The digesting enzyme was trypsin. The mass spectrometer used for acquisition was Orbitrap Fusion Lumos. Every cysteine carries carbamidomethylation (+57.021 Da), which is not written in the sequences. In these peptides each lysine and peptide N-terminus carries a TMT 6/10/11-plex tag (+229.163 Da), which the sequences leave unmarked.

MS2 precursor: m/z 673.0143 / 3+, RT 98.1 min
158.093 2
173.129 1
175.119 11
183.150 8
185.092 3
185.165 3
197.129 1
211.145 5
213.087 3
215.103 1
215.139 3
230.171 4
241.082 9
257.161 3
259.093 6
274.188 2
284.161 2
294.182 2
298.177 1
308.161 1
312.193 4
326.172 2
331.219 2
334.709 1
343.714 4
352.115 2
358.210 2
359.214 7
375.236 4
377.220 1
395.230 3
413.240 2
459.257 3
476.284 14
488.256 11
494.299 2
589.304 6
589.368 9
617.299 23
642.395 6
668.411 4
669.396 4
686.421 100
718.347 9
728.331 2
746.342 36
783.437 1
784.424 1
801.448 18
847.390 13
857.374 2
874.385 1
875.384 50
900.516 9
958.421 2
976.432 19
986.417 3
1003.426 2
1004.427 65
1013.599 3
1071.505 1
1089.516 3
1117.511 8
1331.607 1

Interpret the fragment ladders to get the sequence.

The neutral mass calculated from the precursor m/z 673.0143 and charge 3+ is 2016.021 Da.

The y-ion series, read from the C-terminus, with a start of 19.018 (water plus a proton):
y1 175.119: +156.101 = R
y2 274.188: +99.069 = V
y3 375.236: +101.048 = T
y4 476.284: +101.048 = T
y5 589.368: +113.084 = L/I
y6 686.421: +97.053 = P
y7 801.448: +115.027 = D
y8 900.516: +99.068 = V
y9 1013.599: +113.083 = L/I
MH+ minus the last y ion: 1003.43 = an unassigned stretch

The b series is read from the N-terminus and starts from a proton (1.007):
b1 359.214: +358.207 = E with the terminal +229.16
b2 488.256: +129.042 = E
b3 617.299: +129.043 = E
b4 746.342: +129.043 = E
b5 875.384: +129.042 = E
b6 1004.427: +129.043 = E
b7 1117.511: +113.084 = L/I
b9 1331.607: +214.096 = possibly D + V

The assignment is EEEEEELVDPLTTVR, and calculation gives its mass as 2016.010 Da. These steps cannot tell L from I.

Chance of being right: 99%
Peak annotations: 175.119 y1 | 274.188 y2 | 375.236 y3 | 476.284 y4 | 589.368 y5 | 686.421 y6 | 343.714 y6++ | 801.448 y7 | 900.516 y8 | 1013.599 y9 | 359.214 b1 | 488.256 b2 | 617.299 b3 | 746.342 b4 | 875.384 b5 | 1004.427 b6 | 1117.511 b7 | 1331.607 b9 | 158.093 y1-NH3 | 257.161 y2-NH3 | 358.210 y3-NH3 | 459.257 y4-NH3 | 668.411 y6-H2O | 669.396 y6-NH3 | 334.709 y6-H2O++ | 783.437 y7-H2O | 784.424 y7-NH3 | 728.331 b4-H2O | 857.374 b5-H2O | 986.417 b6-H2O | 331.219 a1 | 589.304 a3 | 718.347 a4 | 847.390 a5 | 976.432 a6 | 1089.516 a7 | 183.150 PL-CO internal | 185.092 DP-CO internal | 197.129 LT-H2O internal | 211.145 PL internal | 213.087 DP internal | 215.103 VD internal | 215.139 LT internal | 241.082 EE-H2O internal | 259.093 EE internal | 294.182 PLT-H2O internal | 312.193 PLT internal | 326.172 DPL internal | 413.240 PLTT internal | 230.171 whole tag